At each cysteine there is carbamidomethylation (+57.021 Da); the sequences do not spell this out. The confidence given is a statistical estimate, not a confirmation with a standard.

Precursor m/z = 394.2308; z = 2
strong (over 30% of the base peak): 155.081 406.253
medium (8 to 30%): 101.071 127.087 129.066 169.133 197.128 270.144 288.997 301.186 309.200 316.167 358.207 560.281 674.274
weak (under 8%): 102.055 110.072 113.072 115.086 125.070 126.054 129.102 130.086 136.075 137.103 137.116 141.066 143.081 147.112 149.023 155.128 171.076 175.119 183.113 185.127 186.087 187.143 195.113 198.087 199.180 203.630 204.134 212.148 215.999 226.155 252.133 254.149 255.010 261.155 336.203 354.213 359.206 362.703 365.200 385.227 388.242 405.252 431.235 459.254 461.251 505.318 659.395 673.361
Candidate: GAGPVPPGK(+8.01)
Match confidence: 0.99
Mods: a heavy SILAC label on K9
Molecular formula: C29[13C]6H58N8[15N]2O10
Theoretical neutral mass: 786.4479 Da
Mass error: -1.1 ppm
Intensity explained: 39%
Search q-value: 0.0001
Protein match: Treacle protein (TCOF1, Q13428)
Residues: 520-528
Species: Homo sapiens
Neutral mass: 786.447 Da
Order taken from the database: G1-A2
Identified fragments: {"155.128": "y1+", "212.148": "y2+", "309.200": "y3+", "406.253": "y4+", "203.630": "y4++", "505.318": "y5+", "659.395": "y7+", "129.066": "b2+", "186.087": "b3+", "137.116": "y1-H2O+", "388.242": "y4-H2O+", "461.251": "b6-H2O+", "101.071": "a2+", "385.227": "p-H2O++", "252.133": "int(PPG)", "254.149": "int(GPV)"}

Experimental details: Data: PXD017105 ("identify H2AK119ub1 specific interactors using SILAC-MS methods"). Organism of origin: Homo sapiens. For digestion, trypsin was used. The measurements used Q Exactive as the mass spectrometer and HCD for fragmentation.